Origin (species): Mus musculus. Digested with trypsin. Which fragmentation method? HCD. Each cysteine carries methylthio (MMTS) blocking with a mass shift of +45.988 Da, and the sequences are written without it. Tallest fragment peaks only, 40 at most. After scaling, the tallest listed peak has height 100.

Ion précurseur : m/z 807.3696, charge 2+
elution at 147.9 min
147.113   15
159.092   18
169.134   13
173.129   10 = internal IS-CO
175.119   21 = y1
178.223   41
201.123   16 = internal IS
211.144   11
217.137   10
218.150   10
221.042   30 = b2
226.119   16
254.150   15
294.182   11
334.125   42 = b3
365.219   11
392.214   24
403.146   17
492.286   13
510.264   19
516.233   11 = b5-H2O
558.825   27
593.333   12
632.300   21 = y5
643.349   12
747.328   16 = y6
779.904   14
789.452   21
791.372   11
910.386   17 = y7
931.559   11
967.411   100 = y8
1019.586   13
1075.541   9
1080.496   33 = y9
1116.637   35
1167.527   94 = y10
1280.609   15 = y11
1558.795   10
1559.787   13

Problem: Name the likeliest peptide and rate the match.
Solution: ACLISLGYDVENDR [high, 99%]